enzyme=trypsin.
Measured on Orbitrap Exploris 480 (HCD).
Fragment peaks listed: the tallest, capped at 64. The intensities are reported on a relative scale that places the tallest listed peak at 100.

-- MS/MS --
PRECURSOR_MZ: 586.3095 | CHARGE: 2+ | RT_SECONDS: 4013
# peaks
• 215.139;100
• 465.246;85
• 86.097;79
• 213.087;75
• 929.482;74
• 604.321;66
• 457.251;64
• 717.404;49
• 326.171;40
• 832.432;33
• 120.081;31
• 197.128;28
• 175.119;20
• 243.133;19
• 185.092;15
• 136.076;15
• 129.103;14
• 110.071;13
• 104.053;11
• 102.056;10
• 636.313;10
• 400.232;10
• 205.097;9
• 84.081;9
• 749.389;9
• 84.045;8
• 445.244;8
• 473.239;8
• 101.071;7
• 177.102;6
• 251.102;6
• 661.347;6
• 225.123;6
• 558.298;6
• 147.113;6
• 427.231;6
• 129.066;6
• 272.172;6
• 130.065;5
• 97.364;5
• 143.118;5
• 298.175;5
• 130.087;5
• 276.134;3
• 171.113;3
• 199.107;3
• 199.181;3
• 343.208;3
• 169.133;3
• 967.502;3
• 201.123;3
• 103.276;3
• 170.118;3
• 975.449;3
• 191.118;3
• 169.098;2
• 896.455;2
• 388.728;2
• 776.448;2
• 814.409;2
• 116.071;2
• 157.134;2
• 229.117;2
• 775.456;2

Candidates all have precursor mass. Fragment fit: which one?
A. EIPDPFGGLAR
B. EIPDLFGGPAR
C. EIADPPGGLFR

B, peptide EIPDLFGGPAR. Matched b and y ions by option: 6 for A, 10 for B and 4 for C.

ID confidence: very high
Assignments: y1 at 175.119; y3 at 343.208; y4 at 400.232; y5 at 457.251; y6 at 604.321; y7 at 717.404; y8 at 832.432; y9 at 929.482; y9(2+) at 465.246; b2 at 243.133; b2-H2O at 225.123; a1 at 102.056; a2 at 215.139; PA internal at 169.098; FG-CO internal at 177.102; PD-CO internal at 185.092; DL-CO internal at 201.123; FG internal at 205.097; PD internal at 213.087; DL internal at 229.117; IPD internal at 326.171; PDLF internal at 473.239; Imm-E-H2O at 84.045; Imm-L/I at 86.097; Imm-F at 120.081